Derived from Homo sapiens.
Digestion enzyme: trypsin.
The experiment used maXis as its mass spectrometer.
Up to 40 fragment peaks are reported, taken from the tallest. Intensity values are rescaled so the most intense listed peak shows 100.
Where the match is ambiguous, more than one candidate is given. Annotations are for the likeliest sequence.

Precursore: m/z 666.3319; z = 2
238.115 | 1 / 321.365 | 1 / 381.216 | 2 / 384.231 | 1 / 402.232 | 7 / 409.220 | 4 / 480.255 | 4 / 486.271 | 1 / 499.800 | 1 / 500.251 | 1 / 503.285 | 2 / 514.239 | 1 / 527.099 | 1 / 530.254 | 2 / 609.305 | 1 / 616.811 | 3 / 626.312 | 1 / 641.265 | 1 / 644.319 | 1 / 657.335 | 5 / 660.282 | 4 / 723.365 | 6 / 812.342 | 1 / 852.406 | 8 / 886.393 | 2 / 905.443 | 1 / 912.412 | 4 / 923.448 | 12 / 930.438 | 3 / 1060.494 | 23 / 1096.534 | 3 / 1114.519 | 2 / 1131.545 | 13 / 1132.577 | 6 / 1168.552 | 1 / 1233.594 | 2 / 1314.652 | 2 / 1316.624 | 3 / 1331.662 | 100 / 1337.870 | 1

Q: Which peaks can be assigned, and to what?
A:
384.23: y4-H2O
402.23: y4
409.22: b4
480.26: b5
503.29: y5
514.24: b10^2
609.31: b6
616.81: y12^2
657.34: parent-H2O^2
723.37: y7
852.41: y8
905.44: y9-H2O
912.41: b9-H2O
923.45: y9
930.44: b9
1060.49: y10
1114.52: b11
1131.55: y11
1331.66: parent

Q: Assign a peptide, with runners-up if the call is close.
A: VTAHAEGYTPSAK [confident]

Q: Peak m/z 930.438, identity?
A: Assignment for m/z 930.438: b9, i.e. the first 9 residues (VTAHAEGYT), charge 1+.

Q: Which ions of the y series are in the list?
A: y4, y5, y7, y8, y9, y10, y11 and y12.

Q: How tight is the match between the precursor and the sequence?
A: The mass error is -1.9 ppm, as the calculated m/z is 666.3331.

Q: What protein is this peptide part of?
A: Adipocyte enhancer-binding protein 1 (AEBP1, Q8IUX7), residues 953 to 965.